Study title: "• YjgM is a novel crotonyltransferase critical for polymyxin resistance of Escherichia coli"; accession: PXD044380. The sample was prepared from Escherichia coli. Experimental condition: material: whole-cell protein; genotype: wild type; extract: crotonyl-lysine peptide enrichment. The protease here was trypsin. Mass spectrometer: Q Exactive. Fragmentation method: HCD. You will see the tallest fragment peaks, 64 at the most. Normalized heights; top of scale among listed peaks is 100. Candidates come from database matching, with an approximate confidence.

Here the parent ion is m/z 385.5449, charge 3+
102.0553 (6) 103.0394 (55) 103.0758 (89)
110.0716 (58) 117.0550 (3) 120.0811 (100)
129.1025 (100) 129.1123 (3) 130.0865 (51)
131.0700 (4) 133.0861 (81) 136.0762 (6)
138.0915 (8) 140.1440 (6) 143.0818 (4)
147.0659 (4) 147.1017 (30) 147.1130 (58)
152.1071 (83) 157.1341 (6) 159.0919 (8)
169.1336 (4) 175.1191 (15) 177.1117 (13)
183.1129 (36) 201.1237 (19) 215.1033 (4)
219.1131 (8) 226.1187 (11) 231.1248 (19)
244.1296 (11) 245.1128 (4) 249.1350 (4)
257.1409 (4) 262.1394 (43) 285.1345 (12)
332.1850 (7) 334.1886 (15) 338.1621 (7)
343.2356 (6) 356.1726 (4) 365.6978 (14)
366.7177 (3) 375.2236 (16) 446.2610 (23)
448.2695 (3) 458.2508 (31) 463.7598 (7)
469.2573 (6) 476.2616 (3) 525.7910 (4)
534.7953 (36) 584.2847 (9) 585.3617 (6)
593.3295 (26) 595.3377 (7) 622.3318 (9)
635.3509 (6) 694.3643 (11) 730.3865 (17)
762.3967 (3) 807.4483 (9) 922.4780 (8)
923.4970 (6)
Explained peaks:
a1 102.0553
immonium H 110.0716
immonium F 120.0811
y1-H2O 129.1025
y1-NH3 130.0865
y1 147.1130
a2 201.1237
y2-H2O 244.1296
y2-NH3 245.1128
y2 262.1394
int. HFA 356.1726
y6 2+ 365.6978
y3 375.2236
y4 446.2610
y7 2+ 463.7598
int. HFAL 469.2573
y5 593.3295
y6 730.3865
b6-H2O 762.3967
Match: EVK[+68.0262]HFALDK
Est. probability: 99%
Modified residues: crotonylation on K3
Molecular formula: C54H83N13O15
Calculated monoisotopic mass: 1153.6132 Da
Intensity explained: 44%
Backbone bonds with an ion: 7 of 8
Measured neutral mass: 1153.613 Da
Order taken from the database: E1-V2